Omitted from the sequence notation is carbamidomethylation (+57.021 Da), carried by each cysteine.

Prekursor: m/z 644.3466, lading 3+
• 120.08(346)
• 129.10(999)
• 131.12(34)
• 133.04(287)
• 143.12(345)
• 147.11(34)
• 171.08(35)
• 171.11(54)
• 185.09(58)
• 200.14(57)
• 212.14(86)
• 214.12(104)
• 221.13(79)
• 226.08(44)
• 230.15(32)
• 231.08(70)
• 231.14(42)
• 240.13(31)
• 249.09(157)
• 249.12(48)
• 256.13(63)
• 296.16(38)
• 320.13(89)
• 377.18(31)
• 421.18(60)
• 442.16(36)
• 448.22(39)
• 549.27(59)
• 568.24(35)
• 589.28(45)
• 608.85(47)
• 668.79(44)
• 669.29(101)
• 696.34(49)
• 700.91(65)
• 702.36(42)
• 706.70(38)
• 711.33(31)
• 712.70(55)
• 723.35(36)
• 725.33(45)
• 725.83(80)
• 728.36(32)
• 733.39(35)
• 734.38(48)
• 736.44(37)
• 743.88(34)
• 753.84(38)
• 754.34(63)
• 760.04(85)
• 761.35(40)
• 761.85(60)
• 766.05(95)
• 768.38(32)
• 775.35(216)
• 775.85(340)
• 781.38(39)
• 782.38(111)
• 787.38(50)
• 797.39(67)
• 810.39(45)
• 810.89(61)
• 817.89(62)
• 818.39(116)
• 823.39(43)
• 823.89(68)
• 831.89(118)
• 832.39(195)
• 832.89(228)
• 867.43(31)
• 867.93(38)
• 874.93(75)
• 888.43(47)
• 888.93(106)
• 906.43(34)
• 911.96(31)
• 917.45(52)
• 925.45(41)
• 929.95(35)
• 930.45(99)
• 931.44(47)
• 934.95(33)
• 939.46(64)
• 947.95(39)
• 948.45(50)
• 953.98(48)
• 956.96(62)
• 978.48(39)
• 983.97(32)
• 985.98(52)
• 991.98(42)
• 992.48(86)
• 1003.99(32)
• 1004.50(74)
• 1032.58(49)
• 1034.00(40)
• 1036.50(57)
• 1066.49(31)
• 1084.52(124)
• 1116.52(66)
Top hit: ENTDALAALTSTRQALQK
Posterior probability: 0.90
Modifications: none; Formula: C80H139N25O30; Backbone bonds with an ion: 6 of 17; Taxon: Trichoplusia ni; Measured neutral mass: 1930.018 Da; Stretches of unproven order: E1-D4, L6-A7, A8-L9, T10-Q14, A15-Q17
Labelled peaks:
mz,ion
129.10,y1-H2O
147.11,y1
226.08,b2-H2O
230.15,y4++
442.16,b4-H2O
608.85,y11++
700.91,y13++
728.36,b14-NH3++
736.44,y14++
1032.58,y9

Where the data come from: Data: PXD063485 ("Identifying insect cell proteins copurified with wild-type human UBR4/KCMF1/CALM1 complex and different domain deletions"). Material from Trichoplusia ni was analysed. Sample conditions: strain: High Five cells; material: purified recombinant human UBR4/KCMF1/CALM1 complex with copurified insect proteins; extract: HisTrap affinity and size-exclusion purification. Proteins were proteolysed with trypsin. The instrument in this experiment was Orbitrap Exploris 480; ions were fragmented by HCD.